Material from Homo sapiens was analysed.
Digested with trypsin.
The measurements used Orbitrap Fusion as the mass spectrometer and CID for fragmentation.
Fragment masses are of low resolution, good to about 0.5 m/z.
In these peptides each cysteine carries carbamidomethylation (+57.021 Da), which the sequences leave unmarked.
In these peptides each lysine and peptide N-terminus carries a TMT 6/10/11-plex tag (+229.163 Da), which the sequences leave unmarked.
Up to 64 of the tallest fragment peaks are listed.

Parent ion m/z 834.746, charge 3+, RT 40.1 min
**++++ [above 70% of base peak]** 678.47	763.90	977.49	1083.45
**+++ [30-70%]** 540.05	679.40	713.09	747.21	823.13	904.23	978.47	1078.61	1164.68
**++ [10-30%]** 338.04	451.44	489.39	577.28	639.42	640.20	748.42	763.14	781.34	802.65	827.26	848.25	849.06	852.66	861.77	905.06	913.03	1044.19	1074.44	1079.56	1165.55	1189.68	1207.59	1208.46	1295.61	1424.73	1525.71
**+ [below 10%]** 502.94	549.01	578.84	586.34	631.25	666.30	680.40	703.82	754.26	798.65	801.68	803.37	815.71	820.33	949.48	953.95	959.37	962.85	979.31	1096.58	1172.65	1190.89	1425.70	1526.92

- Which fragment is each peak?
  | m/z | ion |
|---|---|
| 977.49 | y8 |
| 678.47 | b4 |
| 1083.45 | b17^2 |
| 1078.61 | y9 |
| 978.47 | y8 13C |
| 1164.68 | b18^2 |
| 679.40 | b4 13C |
| 713.09 | b10^2 |
| 540.05 | y9^2 |
| 639.42 | b9-18^2 |
| 1079.56 | y9 13C |
| 1207.59 | y10 |
| 781.34 | y6 |
| 1525.71 | b11 |
| 913.03 | y15^2 |
| 577.28 | b3 |
| 489.39 | y8^2 |
| 861.77 | b13^2 |
| 338.04 | y2 |
| 1295.61 | b9 |
| 852.66 | b13-18^2 |
| 1208.46 | y10 13C |
| 1424.73 | b10 |
| 1425.70 | b10 13C |
| 754.26 | b11-18^2 |
| 959.37 | y8-18 |
| 666.30 | y5 |

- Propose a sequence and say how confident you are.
  SFLTPCCSLETPVDSQLYR
Conf.: 99%
Runners-up: none

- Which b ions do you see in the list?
  b3, b4, b9, b10, b11, b13, b17 and b18.